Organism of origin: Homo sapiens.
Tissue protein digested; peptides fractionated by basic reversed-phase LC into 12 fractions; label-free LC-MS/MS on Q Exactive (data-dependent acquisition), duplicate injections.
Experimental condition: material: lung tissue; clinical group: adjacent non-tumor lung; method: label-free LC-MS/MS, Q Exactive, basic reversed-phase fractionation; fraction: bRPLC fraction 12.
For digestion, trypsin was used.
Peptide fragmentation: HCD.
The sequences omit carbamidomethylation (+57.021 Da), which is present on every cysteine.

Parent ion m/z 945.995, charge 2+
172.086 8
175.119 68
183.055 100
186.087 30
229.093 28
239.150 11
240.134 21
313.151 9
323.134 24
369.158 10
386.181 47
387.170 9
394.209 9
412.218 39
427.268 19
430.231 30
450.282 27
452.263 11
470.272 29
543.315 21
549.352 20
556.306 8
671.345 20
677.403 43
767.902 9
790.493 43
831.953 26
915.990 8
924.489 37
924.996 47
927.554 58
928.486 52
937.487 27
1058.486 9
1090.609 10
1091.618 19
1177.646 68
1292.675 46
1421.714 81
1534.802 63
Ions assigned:
  175.119 y1
  229.093 b2
  450.282 y3
  452.263 b4-H2O
  470.272 b4
  549.352 y4
  677.403 y5
  767.902 y12 2+
  790.493 y6
  831.953 y13 2+
  927.554 y7
  937.487 precursor-NH3 2+
  1090.609 y8
  1177.646 y9
  1292.675 y10
  1421.714 y11
  1534.802 y12
Assignment: [Carbamyl]-GQKLEDSYHLQVFKR - very high, 99%
Modified residues: carbamylation on the N-terminus
Calculated monoisotopic mass: 1889.9748 Da
Share of listed intensity explained: 53%
Source protein: Spectrin alpha chain, erythrocytic 1 (SPTA1, P02549)
Location: 46-60
Organism: Homo sapiens
Residues whose order the peaks leave open: G1-Q2, F13-K14